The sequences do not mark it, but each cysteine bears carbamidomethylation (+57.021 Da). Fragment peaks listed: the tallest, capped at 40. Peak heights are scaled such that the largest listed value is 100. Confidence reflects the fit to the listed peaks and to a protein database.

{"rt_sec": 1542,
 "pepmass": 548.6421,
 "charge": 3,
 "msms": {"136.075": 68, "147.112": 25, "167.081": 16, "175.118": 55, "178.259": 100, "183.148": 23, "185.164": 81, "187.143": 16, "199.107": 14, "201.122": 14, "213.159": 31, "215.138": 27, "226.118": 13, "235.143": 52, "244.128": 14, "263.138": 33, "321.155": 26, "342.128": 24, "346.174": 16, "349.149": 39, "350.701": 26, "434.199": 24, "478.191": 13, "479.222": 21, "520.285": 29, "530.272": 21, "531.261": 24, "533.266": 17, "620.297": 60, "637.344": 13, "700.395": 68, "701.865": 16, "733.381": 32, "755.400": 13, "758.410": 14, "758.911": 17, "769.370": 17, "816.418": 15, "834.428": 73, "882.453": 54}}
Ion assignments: 700.395 [y6]; 175.118 [y1]; 350.701 [y6++]; 758.911 [y14++ iso1]; 701.865 [y13++]; 816.418 [b8]; 758.410 [y14++]; 637.344 [y12++]
Match: KLEGPSGFKPIDTVR
Assignment confidence: strong
Modified residues: none
Chemical formula: C74H122N20O22
Calculated monoisotopic mass: 1642.9043 Da
Mass error: +0.1 ppm
Matched intensity: 18%
Cleavages seen: 6 of 14
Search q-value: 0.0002
Residues the ladder does not order: G4-F8, P10-V14
Probable second peptide in the scan: VYTLSVSGDR (2+), giving 263.138 [b2]; 434.199 [y4]; 533.266 [y5]; 620.297 [y6]; 733.381 [y7]; 834.428 [y8]

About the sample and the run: Protein digestion was performed with trypsin. Spectra were acquired by HCD fragmentation; the instrument was Orbitrap Fusion Lumos.